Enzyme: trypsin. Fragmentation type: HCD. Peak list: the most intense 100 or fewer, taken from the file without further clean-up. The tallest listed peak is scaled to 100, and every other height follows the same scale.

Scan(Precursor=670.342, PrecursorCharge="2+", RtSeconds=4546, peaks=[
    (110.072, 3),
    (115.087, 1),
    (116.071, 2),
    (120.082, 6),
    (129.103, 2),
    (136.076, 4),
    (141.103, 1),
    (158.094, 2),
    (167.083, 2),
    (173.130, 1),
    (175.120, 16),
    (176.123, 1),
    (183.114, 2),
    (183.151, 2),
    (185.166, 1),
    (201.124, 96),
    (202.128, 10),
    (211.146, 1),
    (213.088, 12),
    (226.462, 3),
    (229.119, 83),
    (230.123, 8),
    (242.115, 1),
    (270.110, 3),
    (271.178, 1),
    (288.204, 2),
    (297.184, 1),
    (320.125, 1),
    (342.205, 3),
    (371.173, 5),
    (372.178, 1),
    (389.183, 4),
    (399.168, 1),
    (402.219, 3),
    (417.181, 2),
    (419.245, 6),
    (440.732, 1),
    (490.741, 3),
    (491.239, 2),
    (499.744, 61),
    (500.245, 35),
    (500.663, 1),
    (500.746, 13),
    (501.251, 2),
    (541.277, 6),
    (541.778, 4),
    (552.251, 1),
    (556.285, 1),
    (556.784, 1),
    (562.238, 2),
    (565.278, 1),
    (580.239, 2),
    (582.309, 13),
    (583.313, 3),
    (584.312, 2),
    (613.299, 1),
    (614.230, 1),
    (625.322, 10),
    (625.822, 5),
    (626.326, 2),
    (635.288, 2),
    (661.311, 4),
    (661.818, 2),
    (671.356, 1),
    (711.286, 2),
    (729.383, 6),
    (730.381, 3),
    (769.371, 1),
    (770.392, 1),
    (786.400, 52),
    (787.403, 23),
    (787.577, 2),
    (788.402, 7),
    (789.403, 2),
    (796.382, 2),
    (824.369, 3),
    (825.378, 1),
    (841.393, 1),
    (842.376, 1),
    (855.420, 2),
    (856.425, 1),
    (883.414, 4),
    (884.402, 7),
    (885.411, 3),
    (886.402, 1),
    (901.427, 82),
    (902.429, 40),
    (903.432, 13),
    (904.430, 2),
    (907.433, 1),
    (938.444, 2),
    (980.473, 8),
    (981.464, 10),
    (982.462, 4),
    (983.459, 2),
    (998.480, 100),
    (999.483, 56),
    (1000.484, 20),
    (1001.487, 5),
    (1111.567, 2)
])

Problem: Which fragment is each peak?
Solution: 998.480 y8 | 201.124 a2 | 229.119 b2 | 901.427 y7 | 499.744 y8 2+ | 999.483 y8 isotope | 786.400 y6 | 902.429 y7 isotope | 500.245 y8 2+ isotope | 787.403 y6 isotope | 1000.484 y8 2nd isotope | 175.120 y1 | 903.432 y7 2nd isotope | 500.746 y8 2+ 2nd isotope | 582.309 y4 | 213.088 internal-PN[Deamidated] | 202.128 a2 isotope | 230.123 b2 isotope | 788.402 y6 2nd isotope | 884.402 y7-NH3 | 120.082 immonium F | 419.245 y3 | 729.383 y5 | 1001.487 y8 3rd isotope | 136.076 immonium Y | 885.411 y7-NH3 isotope | 270.110 internal-PN[Deamidated]G | 402.219 y3-NH3 | 342.205 b3 | 583.313 y4 isotope | 730.381 y5 isotope | 501.251 y8 2+ 3rd isotope | 417.181 internal-PN[Deamidated]GF | 711.286 internal-PN[Deamidated]GFYM | 789.403 y6 3rd isotope | 183.151 internal-IP-CO | 904.430 y7 3rd isotope | 288.204 y2 | 580.239 internal-PN[Deamidated]GFY | 584.312 y4 2nd isotope | 1111.567 y9 | 158.094 y1-NH3 | 565.278 y4-NH3 | 320.125 internal-N[Deamidated]GF | 271.178 y2-NH3 | 769.371 y6-NH3 | 211.146 internal-IP | 556.285 y9 2+ | 176.123 y1 isotope | 556.784 y9 2+ isotope

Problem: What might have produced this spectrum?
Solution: DLIPN[Deamidated]GFYMLR
Conf.: 99%

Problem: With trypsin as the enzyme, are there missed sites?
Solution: No site was missed.

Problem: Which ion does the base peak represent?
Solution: At m/z 998.480 the ion is y8, which denotes the last 8 residues (PNGFYMLR), charge 1+.

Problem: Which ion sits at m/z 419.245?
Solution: The signal at m/z 419.245 is annotated y3: the last 3 residues (MLR), charge 1+.

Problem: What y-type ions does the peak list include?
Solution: y1, y2, y3, y4, y5, y6, y7, y8 and y9.